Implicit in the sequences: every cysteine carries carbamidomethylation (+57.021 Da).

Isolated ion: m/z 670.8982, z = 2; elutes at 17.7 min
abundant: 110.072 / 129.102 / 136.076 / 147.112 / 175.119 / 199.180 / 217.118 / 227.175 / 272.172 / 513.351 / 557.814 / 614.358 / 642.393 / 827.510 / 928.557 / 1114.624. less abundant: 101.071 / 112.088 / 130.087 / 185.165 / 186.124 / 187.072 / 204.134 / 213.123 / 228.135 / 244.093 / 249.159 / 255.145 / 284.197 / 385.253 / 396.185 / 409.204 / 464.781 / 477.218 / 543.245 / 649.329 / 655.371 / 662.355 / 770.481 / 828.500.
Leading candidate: LLGETGKEKLPR - 99%
Formula: C59H105N17O18 | Calculated monoisotopic mass: 1339.7823 Da | Cleavages seen: 11 of 11 | Source protein: Small ribosomal subunit protein uS17 (RPS11, P62280) | Residues: 24-35 | Measured neutral mass: 1339.782 Da
Explained peaks: 112.088 [imm(R-NH3)], 175.119 [y1], 186.124 [GK internal], 187.072 [GE internal], 199.180 [a2], 227.175 [b2], 255.145 [y2-NH3], 272.172 [y2], 284.197 [b3], 385.253 [y3], 464.781 [y8 2+], 513.351 [y4], 557.814 [y10 2+], 614.358 [y11 2+], 642.393 [y5], 770.481 [y6], 827.510 [y7], 928.557 [y8], 1114.624 [y10]

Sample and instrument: Organism(s): Homo sapiens. The sample: material: lung tissue; clinical group: lung squamous cell carcinoma tumor; method: label-free LC-MS/MS, Q Exactive, basic reversed-phase fractionation; fraction: bRPLC fraction 03. Fragmentation by HCD.